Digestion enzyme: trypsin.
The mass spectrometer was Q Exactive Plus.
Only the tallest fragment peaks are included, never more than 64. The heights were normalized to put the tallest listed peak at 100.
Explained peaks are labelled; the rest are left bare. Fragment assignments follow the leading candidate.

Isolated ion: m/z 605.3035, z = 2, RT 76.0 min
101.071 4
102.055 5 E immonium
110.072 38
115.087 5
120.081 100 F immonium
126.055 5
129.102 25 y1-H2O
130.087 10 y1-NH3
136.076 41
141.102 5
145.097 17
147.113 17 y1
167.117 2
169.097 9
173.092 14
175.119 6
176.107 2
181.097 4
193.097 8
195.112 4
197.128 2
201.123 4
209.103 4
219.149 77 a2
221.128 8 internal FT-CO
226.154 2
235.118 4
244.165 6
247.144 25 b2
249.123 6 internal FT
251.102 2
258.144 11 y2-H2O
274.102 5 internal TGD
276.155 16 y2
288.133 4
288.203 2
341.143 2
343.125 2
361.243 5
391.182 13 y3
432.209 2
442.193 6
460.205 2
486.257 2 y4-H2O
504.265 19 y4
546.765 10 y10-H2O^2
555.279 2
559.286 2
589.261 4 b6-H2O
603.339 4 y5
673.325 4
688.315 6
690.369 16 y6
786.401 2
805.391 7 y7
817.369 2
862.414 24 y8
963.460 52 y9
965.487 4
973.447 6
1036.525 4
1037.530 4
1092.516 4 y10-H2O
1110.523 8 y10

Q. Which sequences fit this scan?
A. VFTGDSVLDEK (almost certain)

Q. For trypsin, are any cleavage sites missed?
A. Zero missed sites.

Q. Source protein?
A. Uncharacterized protein (5573132, A0A1S4F0F9), residues 180 to 190; number of other genes with the same peptide: 2.

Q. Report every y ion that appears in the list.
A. y1, y2, y3, y4, y5, y6, y7, y8, y9 and y10.